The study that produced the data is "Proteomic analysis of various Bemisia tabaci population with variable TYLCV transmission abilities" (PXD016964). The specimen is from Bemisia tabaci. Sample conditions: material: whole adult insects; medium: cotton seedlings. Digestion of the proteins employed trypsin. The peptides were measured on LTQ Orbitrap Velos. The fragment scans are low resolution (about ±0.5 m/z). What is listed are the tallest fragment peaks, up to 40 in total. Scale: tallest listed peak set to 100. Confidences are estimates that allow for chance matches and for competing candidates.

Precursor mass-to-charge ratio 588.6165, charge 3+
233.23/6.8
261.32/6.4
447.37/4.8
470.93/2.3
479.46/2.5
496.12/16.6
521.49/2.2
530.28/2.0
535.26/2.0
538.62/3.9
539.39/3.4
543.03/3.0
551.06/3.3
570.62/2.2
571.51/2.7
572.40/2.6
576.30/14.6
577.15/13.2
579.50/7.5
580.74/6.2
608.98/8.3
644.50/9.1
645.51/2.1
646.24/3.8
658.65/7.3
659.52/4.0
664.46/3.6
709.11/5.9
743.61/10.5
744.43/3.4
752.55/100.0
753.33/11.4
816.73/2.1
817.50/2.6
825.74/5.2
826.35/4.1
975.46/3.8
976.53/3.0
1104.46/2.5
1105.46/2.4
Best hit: LFSEAFEHNIEANSR
Chance of being right: 99%
Competing matches: none
Modifications: none; Molecular formula: C77H114N22O26; Error: +0.1 ppm; Matched intensity: 60%; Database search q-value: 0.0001; Protein's organism: Bemisia tabaci; Precursor neutral mass: 1762.828 Da; Order taken from the database: L1-F2, F6-E7, H8-N9, A12-R15
Peak labels: 752.55 is y13 2+ | 496.12 is y13-H2O 3+ | 576.30 is y5 | 644.50 is y11 2+ | 608.98 is y10 2+ | 233.23 is a2 | 261.32 is b2 | 709.11 is y12 2+ | 447.37 is y4 | 538.62 is b9 2+ | 470.93 is y8 2+ | 530.28 is b5-H2O